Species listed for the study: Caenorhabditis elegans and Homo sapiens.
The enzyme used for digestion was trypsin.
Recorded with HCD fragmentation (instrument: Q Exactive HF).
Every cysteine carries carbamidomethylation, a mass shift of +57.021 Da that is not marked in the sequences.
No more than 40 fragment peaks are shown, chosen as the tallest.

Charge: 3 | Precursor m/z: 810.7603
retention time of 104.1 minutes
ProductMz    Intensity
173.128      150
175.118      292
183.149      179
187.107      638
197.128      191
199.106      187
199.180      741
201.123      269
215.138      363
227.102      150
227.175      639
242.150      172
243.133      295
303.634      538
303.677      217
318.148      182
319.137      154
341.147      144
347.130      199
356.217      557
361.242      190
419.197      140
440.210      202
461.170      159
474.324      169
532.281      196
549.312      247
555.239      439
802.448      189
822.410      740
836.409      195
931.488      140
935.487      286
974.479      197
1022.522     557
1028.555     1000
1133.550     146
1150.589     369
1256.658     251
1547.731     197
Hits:
  (+42.01)-M(+15.99)KTILSNQTVDIPENVDITLK	probable, 90%
Theoretical neutral mass: 2429.2723 Da; Error: -5.5 ppm; Intensity explained: 22%; Cleavages seen: 10 of 20; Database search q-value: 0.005; Protein: Large ribosomal subunit protein uL6 (RPL9, P32969); Position in protein: 1-21; Precursor neutral mass: 2429.259 Da; Order not shown by the fragments: M1-K2, L5-Q8, T9-V10, D11-I12, N15-D17, T19-K21
Ion assignments: 1028.555 = y9, 1256.658 = y11, 974.479 = b8, 532.281 = b4, 361.242 = y3, 802.448 = y7, 318.148 = b2, 474.324 = y4, 419.197 = b3, 931.488 = y8